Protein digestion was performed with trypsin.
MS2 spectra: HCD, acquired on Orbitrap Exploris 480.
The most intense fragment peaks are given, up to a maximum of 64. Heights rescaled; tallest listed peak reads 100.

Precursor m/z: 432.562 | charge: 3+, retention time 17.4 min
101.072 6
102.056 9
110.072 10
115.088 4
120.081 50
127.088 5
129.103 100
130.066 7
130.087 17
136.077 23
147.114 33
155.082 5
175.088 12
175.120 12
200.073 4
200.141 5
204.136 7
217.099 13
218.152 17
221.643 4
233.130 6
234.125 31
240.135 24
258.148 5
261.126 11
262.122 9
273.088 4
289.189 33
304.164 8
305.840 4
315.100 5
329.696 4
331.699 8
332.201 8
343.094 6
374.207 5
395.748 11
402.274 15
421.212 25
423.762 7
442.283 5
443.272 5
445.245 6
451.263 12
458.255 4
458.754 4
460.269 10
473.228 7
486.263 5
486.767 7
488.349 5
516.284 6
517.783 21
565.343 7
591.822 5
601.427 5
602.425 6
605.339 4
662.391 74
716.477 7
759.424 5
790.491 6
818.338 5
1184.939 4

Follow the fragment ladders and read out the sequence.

The precursor is at m/z 432.562, its charge is 3+, and its neutral mass is 1294.664 Da.

Reading the y ions from the C-terminus, with water plus a proton (19.018) as the start:
y1 147.114: +128.096 = K
y2 218.152: +71.038 = A
y3 289.189: +71.037 = A
y4 402.274: +113.085 = L/I
y5 565.343: +163.069 = Y
y6 662.391: +97.048 = P
y7 790.491: +128.100 = K
Beyond the last y ion, up to the whole peptide (MH+): 505.18 = an open gap

What the steps support is [505.18]KPYLAAK; they leave the rest open. L = Leu or Ile.

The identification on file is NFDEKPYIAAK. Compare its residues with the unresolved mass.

505.18 = NFDE (calculated 505.181)
Calculated mass 1294.656 Da; observed 1294.664 Da.

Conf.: 0.99
Explained peaks:
Imm-E	102.06
Imm-F	120.08
y1-H2O	129.10
y1-NH3	130.09
Imm-Y	136.08
y1	147.11
y2-H2O	200.14
y2	218.15
internal PY-CO	233.13
a2	234.13
internal EK-H2O	240.14
internal EK	258.15
internal PY	261.13
b2	262.12
y3	289.19
y6++	331.70
y7++	395.75
y4	402.27
internal PYIA	445.25
y8-H2O++	451.26
y8++	460.27
internal PYIAA	516.28
y9++	517.78
y5	565.34
y6	662.39
y7	790.49